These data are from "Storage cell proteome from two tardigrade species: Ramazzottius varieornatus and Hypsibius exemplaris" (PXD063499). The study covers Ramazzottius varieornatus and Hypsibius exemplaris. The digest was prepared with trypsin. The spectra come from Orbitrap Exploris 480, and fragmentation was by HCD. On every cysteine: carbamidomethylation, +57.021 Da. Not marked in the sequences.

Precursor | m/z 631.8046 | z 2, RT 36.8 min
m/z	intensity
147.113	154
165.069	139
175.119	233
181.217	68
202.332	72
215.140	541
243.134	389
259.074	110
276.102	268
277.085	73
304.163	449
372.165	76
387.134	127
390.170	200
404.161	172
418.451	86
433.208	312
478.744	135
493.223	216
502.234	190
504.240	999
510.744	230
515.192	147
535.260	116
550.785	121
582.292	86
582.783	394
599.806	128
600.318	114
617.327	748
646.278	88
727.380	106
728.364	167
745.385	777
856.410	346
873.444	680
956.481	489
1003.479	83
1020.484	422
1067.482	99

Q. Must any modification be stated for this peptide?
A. The answer is yes: oxidation on M3.

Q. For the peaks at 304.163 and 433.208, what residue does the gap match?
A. Peak-to-peak difference 129.045; matches glutamate (E), residue mass 129.043.

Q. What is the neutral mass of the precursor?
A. Using (m/z − 1.00728) × 2, the mass is 1261.595 Da.

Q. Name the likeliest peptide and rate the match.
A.
1. LEM(+15.99)QQIAEER: 0.99

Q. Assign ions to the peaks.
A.
y(1) 175.12
a(2) 215.14
b(2) 243.13
internal EM(+15.99)-18 259.07
internal M(+15.99)Q 276.10
internal EM(+15.99) 277.09
y(2) 304.16
b(3)-18 372.17
b(3) 390.17
internal M(+15.99)QQ 404.16
y(3) 433.21
y(8)-64^2 478.74
y(8)-17^2 502.23
y(4) 504.24
y(8)^2 510.74
b(5)-64 582.29
precursor-64^2 599.81
y(5) 617.33
y(6)-18 727.38
y(6)-17 728.36
y(6) 745.39
y(7)-17 856.41
y(7) 873.44
y(8)-64 956.48
y(8) 1020.48

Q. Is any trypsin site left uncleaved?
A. Zero missed sites.

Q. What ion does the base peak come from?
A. The peak at m/z 504.240 is the ion y(4), which here means the last 4 residues (AEER), charge 1+.

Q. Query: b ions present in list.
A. b2 and b3.

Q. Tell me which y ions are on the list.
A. y1, y2, y3, y4, y5, y6, y7 and y8.